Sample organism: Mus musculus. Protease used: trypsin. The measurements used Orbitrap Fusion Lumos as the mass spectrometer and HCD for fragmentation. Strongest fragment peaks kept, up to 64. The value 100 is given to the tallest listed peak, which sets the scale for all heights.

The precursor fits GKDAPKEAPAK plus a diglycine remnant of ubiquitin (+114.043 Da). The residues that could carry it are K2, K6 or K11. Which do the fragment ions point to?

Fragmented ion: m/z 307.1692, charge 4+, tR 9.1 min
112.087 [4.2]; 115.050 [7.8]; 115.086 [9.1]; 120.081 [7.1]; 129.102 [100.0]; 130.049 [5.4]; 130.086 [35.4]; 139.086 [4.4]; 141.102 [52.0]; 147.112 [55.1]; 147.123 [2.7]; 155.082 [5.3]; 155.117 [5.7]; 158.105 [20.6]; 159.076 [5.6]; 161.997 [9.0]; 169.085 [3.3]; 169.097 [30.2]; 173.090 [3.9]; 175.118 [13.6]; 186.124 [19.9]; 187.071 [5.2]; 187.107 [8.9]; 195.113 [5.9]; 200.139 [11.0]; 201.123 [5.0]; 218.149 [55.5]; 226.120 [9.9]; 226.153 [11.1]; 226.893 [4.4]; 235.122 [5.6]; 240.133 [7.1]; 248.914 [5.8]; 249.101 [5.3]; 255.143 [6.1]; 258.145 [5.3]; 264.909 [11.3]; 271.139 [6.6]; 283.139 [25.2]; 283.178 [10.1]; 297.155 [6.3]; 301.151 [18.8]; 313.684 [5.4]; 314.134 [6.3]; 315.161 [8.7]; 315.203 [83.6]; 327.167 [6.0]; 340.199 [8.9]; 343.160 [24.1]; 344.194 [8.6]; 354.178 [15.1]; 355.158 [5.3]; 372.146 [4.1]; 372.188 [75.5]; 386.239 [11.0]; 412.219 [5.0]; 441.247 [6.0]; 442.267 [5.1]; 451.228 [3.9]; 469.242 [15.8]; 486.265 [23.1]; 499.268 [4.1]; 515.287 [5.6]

K6 is the modified position, so the peptide reads GKDAPK(gg)EAPAK. The ions b2 at 186.124, b3 at 301.151 and b4 at 372.188 fit K6 and not K2. The evidence from y1 at 147.112, y2 at 218.149 and y3 at 315.203 fits K6 and not K11.

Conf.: 99%
Assignments: 147.112 -> y1, 218.149 -> y2, 315.203 -> y3, 158.105 -> y3^2+, 386.239 -> y4, 515.287 -> y5, 258.145 -> y5^2+, 186.124 -> b2, 301.151 -> b3, 372.188 -> b4, 469.242 -> b5, 235.122 -> b5^2+, 129.102 -> y1-H2O, 130.086 -> y1-NH3, 200.139 -> y2-H2O, 201.123 -> y2-NH3, 169.097 -> b2-NH3, 283.139 -> b3-H2O, 354.178 -> b4-H2O, 355.158 -> b4-NH3, 451.228 -> b5-H2O, 226.120 -> b5-H2O^2+, 344.194 -> a4, 441.247 -> a5, 159.076 -> internal DA-CO, 187.071 -> internal DA, 240.133 -> internal APA, 340.199 -> internal PK(gg), 412.219 -> internal KDAP